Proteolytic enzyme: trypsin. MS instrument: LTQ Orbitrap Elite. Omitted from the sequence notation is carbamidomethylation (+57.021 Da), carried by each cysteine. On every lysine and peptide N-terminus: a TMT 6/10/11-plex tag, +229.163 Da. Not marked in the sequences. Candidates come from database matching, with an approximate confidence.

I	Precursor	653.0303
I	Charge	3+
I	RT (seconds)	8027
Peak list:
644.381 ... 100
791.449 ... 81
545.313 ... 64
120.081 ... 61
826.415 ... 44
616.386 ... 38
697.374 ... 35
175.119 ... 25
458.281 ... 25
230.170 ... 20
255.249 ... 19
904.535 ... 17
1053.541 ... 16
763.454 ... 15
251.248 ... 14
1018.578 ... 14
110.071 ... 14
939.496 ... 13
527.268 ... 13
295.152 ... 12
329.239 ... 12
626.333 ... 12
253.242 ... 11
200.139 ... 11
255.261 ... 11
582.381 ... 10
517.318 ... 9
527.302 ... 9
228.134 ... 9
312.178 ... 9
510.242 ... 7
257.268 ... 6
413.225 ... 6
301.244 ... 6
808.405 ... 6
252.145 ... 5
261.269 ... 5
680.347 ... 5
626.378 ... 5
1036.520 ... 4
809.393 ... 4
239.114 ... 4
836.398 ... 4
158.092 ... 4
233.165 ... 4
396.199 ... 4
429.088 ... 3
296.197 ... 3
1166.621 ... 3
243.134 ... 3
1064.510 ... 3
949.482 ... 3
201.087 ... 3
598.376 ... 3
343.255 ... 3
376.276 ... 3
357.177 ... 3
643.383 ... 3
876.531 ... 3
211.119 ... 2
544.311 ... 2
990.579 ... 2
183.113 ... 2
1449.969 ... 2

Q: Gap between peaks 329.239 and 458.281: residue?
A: The interval measures 129.042 and matches glutamate (E), residue mass 129.043.

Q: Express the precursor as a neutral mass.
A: The m/z less the proton mass (1.00728), all multiplied by 3, is 1956.069 Da.

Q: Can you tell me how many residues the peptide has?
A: 15 residues long.

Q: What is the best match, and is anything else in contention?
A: VESVFLNIEAVNTHR
Probability: 0.99
Other contenders: none

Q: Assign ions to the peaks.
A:
y1	175.119
y2	312.178
y3	413.225
y4	527.268
y5	626.333
y6	697.374
y7	826.415
y8	939.496
y9	1053.541
y10	1166.621
b1	329.239
b2	458.281
b3	545.313
b4	644.381
b5	791.449
b6	904.535
b7	1018.578
y1-NH3	158.092
y2-NH3	295.152
y3-NH3	396.199
y4-NH3	510.242
y6-NH3	680.347
y7-H2O	808.405
y7-NH3	809.393
y9-NH3	1036.520
b3-H2O	527.302
a1	301.244
a3	517.318
a4	616.386
a5	763.454
a7	990.579
internal LN-CO	200.139
internal EA	201.087
internal TH-CO	211.119
internal LN	228.134
internal TH	239.114
internal IE	243.134
internal NIE	357.177
imm. H	110.071
imm. F	120.081
whole tag	230.170

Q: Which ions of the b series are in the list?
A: b1, b2, b3, b4, b5, b6 and b7.

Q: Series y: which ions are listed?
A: y1, y2, y3, y4, y5, y6, y7, y8, y9 and y10.

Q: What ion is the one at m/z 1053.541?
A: It is y9 at m/z 1053.541: the last 9 residues (NIEAVNTHR), charge 1+.

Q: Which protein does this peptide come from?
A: 6-phosphofructo-2-kinase/fructose-2,6-bisphosphatase-like (A0A3Q2DUV8), residues 433 to 447 (not unique: other genes encoding it, 1).